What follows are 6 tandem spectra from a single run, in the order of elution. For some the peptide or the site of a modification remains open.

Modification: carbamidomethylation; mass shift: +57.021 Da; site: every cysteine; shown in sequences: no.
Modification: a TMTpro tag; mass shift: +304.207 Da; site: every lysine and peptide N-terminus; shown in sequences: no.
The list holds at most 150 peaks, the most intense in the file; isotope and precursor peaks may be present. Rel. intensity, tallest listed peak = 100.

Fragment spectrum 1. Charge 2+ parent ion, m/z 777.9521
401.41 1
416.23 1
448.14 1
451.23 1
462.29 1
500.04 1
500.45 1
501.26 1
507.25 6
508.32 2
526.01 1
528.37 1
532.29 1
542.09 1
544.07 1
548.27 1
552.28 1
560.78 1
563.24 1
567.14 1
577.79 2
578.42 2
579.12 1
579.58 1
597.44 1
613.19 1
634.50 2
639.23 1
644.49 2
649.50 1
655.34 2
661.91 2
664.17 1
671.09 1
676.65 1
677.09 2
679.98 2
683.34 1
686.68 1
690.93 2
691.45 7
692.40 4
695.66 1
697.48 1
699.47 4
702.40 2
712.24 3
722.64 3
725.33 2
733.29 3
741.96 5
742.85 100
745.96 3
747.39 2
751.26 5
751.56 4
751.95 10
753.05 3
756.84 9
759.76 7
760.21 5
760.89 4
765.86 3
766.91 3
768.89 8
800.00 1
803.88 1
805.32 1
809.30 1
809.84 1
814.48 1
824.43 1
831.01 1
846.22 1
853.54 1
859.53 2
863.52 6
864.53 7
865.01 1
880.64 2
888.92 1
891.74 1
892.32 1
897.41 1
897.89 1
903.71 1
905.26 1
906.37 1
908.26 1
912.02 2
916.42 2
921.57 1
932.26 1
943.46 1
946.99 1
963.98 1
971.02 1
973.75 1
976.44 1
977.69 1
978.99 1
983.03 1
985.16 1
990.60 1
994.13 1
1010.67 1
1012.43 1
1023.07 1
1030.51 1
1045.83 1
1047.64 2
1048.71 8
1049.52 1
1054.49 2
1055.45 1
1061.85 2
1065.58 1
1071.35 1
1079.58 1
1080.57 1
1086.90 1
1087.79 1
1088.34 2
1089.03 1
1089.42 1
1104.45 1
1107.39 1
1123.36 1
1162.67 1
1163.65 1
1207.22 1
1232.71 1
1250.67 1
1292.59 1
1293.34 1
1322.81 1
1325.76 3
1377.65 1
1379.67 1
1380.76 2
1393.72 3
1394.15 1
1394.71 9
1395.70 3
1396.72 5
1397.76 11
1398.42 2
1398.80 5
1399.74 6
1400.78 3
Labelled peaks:
* 507.25 = b2
* 508.32 = b2 isotope
* 691.45 = b4
* 692.40 = b4 isotope
* 863.52 = y7
* 1047.64 = y9
Top candidate: SDAIPHEVLLR as its M+1 isotope
Match probability: 60%
Close rivals: none of these (prob. 40%)

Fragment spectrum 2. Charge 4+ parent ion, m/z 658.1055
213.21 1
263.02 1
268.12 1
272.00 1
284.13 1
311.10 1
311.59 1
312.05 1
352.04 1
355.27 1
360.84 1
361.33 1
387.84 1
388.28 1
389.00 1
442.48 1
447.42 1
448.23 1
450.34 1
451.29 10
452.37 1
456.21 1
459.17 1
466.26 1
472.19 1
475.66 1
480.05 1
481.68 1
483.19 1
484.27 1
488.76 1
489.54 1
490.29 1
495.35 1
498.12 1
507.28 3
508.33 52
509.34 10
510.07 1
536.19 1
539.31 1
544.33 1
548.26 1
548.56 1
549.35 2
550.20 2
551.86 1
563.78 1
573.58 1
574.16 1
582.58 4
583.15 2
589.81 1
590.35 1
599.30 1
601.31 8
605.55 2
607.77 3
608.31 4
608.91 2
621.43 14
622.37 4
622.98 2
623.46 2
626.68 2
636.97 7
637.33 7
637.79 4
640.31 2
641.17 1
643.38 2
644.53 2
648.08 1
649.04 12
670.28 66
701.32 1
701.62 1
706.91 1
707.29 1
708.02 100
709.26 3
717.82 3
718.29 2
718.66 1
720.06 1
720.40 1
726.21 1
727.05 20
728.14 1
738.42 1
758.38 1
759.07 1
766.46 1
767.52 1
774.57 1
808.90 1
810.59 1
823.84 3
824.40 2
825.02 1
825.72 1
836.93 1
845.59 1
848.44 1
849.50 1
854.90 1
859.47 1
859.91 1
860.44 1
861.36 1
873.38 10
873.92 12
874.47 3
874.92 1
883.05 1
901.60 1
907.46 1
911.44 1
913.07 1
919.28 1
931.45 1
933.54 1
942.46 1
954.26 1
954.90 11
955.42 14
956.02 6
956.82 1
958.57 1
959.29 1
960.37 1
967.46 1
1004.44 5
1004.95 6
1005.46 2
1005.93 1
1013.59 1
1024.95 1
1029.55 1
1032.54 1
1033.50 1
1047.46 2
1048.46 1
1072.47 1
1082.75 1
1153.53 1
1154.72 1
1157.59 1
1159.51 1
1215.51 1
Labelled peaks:
* 451.29 = y1
* 452.37 = y1 isotope
* 508.33 = y2
* 509.34 = y2 isotope
* 621.43 = y3
* 622.37 = y3 isotope
* 717.82 = b10^2
* 823.84 = b12^2
* 873.92 = b13^2
* 955.42 = b14^2
* 1004.95 = b15^2
Top candidate: TFACEHEGVVPDVYVLGK as its M+1 isotope
Match probability: 99%
Theoretical neutral mass: 2627.3915 Da
Explained intensity: 27%
Protein match: ornithine aminotransferase (KY5_4935c, A0A291QES3)

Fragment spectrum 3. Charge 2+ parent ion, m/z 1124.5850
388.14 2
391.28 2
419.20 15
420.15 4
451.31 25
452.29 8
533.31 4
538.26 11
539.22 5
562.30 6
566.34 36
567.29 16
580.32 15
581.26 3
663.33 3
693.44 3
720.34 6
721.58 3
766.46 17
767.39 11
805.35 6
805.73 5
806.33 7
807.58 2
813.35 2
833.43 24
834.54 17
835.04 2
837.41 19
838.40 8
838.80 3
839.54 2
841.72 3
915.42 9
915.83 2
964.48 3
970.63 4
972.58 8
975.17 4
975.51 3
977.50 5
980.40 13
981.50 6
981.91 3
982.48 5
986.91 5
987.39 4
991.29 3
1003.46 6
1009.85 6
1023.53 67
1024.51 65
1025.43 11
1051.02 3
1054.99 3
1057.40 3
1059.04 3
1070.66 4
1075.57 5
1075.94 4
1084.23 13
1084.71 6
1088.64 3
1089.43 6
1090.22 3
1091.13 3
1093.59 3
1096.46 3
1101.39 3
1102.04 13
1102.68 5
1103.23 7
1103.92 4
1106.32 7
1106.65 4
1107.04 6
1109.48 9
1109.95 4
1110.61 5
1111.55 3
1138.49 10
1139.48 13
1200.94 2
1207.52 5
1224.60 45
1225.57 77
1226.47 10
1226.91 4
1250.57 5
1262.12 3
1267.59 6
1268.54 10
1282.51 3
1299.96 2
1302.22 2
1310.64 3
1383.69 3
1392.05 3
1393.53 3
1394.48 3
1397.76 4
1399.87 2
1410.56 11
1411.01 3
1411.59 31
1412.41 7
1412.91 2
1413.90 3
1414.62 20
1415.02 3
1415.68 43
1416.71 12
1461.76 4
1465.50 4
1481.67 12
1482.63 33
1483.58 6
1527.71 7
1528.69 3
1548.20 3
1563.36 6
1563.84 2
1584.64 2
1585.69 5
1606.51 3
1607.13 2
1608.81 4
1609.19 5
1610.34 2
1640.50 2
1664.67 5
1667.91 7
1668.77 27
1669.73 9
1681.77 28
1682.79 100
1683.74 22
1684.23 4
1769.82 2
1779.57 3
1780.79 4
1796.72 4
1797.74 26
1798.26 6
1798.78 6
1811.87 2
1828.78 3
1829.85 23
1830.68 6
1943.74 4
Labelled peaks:
* 391.28 = a1
* 419.20 = b1
* 420.15 = b1 isotope
* 451.31 = y1
* 452.29 = y1 isotope
* 538.26 = a2
* 562.30 = y2-H2O
* 566.34 = b2
* 567.29 = b2 isotope
* 580.32 = y2
* 581.26 = y2 isotope
* 663.33 = b3
* 720.34 = b4
* 766.46 = y3
* 767.39 = y3 isotope
* 833.43 = b5
* 837.41 = y4
* 838.40 = y4 isotope
* 915.42 = y13^2
* 980.40 = b6
* 981.50 = b6 isotope
* 1023.53 = y6
* 1109.48 = b7
* 1138.49 = y7
* 1207.52 = b8-NH3
* 1224.60 = b8
* 1250.57 = y8-NH3
* 1267.59 = y8
* 1393.53 = b10-NH3
* 1394.48 = b10-NH3 isotope
* 1410.56 = b10
* 1414.62 = y9
* 1481.67 = b11
* 1527.71 = y10
* 1528.69 = y10 isotope
* 1667.91 = b12
* 1681.77 = y12
* 1796.72 = b13
* 1811.87 = y13-NH3
* 1828.78 = y13
Top candidate: NFPGIFEDGEAWEK as its M+1 isotope
Match probability: 99%
Theoretical neutral mass: 2246.1505 Da
Explained intensity: 36%
Protein match: Putative acyl-[acyl-carrier-protein] desaturase DesA1 (KY5_7076c, A0A291QKU2)

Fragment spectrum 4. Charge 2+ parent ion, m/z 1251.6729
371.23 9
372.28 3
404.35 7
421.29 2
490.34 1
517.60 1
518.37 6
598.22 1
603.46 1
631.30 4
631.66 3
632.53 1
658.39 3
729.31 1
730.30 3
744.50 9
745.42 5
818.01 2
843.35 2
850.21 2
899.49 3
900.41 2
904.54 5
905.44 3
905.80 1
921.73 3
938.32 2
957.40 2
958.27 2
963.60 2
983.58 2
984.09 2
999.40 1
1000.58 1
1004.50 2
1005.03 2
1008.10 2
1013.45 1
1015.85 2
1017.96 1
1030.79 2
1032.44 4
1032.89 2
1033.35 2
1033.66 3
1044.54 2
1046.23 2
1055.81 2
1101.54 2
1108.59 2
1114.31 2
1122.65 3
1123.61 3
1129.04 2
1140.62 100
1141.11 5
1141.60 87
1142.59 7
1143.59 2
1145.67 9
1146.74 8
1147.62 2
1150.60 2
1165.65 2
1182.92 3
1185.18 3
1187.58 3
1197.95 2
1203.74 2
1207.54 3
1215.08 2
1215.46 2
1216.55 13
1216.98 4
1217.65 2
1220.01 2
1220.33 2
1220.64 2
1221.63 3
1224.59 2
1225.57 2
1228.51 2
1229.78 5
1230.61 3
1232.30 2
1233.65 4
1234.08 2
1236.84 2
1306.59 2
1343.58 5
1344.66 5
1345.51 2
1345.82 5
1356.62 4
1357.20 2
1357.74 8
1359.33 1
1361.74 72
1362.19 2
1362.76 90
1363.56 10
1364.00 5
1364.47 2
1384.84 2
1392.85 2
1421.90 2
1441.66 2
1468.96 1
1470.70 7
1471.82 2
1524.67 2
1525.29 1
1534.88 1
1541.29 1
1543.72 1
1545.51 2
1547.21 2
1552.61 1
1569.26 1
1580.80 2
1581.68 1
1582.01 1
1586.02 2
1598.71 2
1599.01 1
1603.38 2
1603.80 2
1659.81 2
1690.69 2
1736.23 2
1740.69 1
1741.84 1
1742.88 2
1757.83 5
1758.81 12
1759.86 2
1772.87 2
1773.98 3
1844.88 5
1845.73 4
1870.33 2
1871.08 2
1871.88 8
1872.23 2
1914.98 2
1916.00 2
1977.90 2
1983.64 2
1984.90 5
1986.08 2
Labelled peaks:
* 371.23 = y3
* 372.28 = y3 isotope
* 404.35 = b1
* 518.37 = b2
* 631.30 = b3
* 658.39 = y6
* 744.50 = b4
* 745.42 = b4 isotope
* 899.49 = y9
* 900.41 = y9 isotope
* 904.54 = b5
* 905.44 = b5 isotope
* 1122.65 = y12-H2O
* 1140.62 = y12
* 1145.67 = b7
* 1229.78 = b8-NH3
* 1230.61 = b8-NH3 isotope
* 1344.66 = b9-NH3
* 1345.51 = b9-NH3 isotope
* 1356.62 = y14
* 1361.74 = b9
* 1580.80 = y16-NH3
* 1581.68 = y16-NH3 isotope
* 1659.81 = b13
* 1757.83 = y17
* 1772.87 = b14
* 1871.08 = y18
Top candidate: VNLLCQLTDPSGGLAATDPVR as its M+1 isotope
Match probability: 60%
Close rivals: VNLLCQ(deam)LTDPSGGLAATDPVR (prob. 40%)
Protein match: Succinate dehydrogenase flavoprotein subunit (KY5_5206c, A0A291QFH3)

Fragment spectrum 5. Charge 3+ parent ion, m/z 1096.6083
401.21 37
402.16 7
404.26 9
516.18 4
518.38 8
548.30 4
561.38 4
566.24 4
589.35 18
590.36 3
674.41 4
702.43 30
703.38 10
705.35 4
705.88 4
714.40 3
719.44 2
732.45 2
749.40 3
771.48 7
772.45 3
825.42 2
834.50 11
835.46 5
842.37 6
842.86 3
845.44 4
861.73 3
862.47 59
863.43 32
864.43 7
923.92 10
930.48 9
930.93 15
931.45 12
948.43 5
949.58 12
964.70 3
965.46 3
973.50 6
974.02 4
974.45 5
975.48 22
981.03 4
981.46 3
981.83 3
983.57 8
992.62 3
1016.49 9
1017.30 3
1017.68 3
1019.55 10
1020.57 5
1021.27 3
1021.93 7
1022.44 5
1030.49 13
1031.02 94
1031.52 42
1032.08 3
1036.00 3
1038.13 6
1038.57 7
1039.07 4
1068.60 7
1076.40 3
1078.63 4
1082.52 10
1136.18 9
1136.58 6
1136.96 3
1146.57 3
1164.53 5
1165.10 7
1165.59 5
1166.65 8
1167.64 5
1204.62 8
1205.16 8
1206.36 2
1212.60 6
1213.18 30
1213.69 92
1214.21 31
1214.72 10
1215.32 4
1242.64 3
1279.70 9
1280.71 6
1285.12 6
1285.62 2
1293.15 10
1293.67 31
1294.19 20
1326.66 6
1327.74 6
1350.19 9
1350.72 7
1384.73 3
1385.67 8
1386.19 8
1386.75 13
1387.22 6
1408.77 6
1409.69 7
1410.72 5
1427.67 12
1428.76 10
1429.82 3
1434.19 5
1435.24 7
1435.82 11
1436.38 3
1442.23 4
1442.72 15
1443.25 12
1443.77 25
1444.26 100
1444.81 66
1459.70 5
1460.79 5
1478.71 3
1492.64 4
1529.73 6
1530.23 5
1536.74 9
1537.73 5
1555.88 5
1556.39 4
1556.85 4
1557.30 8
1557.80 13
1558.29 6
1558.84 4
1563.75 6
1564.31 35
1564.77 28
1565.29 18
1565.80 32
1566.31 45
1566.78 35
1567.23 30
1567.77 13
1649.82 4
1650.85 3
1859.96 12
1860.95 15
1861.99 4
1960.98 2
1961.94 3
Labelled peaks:
* 401.21 = y3
* 402.16 = y3 isotope
* 404.26 = b1
* 516.18 = y4
* 518.38 = b2
* 561.38 = a3
* 589.35 = b3
* 590.36 = b3 isotope
* 702.43 = b4
* 703.38 = b4 isotope
* 834.50 = a5
* 845.44 = b5-NH3
* 862.47 = b5
* 863.43 = b5 isotope
* 930.48 = y5-H2O
* 930.93 = y13^2
* 1016.49 = b7
* 1017.30 = b7 isotope
* 1019.55 = y6
* 1020.57 = y6 isotope
* 1038.57 = y15^2
* 1136.58 = y17^2
* 1165.10 = y18^2
* 1166.65 = y7
* 1167.64 = y7 isotope
* 1205.16 = y19-NH3^2 or y19-H2O^2
* 1212.60 = b9
* 1213.69 = y19^2
* 1279.70 = y8
* 1280.71 = y8 isotope
* 1293.67 = y20^2
* 1326.66 = b10
* 1350.19 = y21^2
* 1386.19 = y22^2
* 1386.75 = b20^2
* 1408.77 = y9
* 1427.67 = b11
* 1428.76 = b11 isotope
* 1442.72 = y23^2
* 1444.26 = b21^2
* 1557.80 = b23^2
* 1860.95 = y13
Top candidate: VNALCPGPVNTPLLQ(deam)ELFAKDPER
Match probability: 65%
Close rivals: VNALCPGPVN(deam)TPLLQELFAKDPER (prob. 15%); VNALCPGPVNTPLLQELFAKDPER as its M+1 isotope (prob. 5%)

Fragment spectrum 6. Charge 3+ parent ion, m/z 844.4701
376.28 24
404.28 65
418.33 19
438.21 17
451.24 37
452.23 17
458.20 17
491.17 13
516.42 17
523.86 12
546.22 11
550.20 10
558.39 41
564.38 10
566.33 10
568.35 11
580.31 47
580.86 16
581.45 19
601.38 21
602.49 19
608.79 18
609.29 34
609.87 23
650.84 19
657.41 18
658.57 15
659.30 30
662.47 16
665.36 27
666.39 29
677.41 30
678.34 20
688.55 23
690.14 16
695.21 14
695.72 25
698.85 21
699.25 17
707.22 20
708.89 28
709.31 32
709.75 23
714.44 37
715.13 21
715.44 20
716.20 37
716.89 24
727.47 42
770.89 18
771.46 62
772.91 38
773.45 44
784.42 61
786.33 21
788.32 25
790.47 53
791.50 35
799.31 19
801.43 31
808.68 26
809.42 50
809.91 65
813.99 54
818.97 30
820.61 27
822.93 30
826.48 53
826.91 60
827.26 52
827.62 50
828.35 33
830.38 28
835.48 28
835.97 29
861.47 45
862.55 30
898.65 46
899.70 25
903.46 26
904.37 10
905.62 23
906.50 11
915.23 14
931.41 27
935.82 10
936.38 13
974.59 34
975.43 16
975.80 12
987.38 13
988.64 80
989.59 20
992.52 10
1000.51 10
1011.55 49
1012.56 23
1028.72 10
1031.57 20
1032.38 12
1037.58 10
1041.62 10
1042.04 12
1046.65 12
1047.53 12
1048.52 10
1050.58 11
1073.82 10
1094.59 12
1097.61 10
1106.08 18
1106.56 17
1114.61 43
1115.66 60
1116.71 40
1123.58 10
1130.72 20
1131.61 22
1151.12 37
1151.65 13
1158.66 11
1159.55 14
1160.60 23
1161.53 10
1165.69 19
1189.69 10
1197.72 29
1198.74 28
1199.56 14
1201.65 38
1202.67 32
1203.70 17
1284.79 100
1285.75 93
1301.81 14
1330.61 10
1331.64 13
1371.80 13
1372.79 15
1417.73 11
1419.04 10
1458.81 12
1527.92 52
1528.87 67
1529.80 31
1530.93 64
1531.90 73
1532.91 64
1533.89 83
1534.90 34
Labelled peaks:
* 418.33 = b1
* 458.20 = y4
* 546.22 = b3
* 601.38 = y12^2
* 662.47 = y6
* 709.31 = b11^2
* 790.47 = y7
* 791.50 = y7 isotope
* 813.99 = b13^2
* 835.97 = y16^2
* 1046.65 = b7
* 1114.61 = y11
* 1159.55 = b8
* 1201.65 = y12
* 1202.67 = y12 isotope
* 1371.80 = y14
Top candidate: IGAGPCWIGLSPIGGQGFLLGR as its M+1 isotope
Match probability: 80%
Close rivals: none of these (prob. 20%)

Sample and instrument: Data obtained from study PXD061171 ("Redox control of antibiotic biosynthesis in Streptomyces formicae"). The sample was prepared from Streptomyces formicae. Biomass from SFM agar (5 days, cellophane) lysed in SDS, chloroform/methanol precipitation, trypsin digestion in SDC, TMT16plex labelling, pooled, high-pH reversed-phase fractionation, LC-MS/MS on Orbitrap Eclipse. Recorded for this sample: material: whole-cell biomass; medium: SFM agar; time: 5 days growth. For digestion, trypsin was used. Spectra from Orbitrap Eclipse, fragmentation method CID. Fragment tolerance: 0.5 m/z.